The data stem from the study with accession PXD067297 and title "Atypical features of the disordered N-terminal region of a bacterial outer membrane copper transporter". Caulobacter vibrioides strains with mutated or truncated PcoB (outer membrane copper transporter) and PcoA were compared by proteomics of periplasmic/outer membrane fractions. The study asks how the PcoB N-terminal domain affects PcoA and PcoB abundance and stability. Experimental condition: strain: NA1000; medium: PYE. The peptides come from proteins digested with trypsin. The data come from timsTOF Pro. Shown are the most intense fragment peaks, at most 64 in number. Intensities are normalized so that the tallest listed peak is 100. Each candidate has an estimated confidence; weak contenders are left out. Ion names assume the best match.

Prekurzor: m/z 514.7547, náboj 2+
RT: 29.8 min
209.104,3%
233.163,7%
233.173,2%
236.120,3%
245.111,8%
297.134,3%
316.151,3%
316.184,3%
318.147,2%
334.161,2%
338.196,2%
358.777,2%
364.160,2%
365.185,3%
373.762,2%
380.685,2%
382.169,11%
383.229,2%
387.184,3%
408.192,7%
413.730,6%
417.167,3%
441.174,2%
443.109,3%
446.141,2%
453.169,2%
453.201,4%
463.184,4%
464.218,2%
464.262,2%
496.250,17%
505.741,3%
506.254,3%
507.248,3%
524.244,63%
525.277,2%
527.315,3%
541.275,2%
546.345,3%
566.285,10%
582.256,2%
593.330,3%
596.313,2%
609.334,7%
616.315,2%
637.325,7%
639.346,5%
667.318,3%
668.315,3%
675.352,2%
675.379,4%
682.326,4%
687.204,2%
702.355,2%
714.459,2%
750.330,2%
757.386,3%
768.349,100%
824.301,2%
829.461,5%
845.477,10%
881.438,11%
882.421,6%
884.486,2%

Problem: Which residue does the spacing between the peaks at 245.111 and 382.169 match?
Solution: Gap of 137.058 observed, consistent with residue mass 137.059 for histidine (H).

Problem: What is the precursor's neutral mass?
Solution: The m/z less the proton mass (1.00728), all multiplied by 2, is 1027.495 Da.

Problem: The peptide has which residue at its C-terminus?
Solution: Glutamate (E)

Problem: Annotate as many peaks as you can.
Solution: {"768.349": "y7", "881.438": "b8", "382.169": "y3", "566.285": "y5", "245.111": "y2", "233.163": "a2", "453.201": "y4", "387.184": "SDLA internal", "505.741": "precursor-H2O^2+", "364.160": "y3-H2O", "750.330": "y7-H2O"}

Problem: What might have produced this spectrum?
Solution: FLSDLAHPE 99%

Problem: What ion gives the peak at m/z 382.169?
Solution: Ion: y3. m/z: 382.169. Corresponds to the last 3 residues (HPE), charge 1+.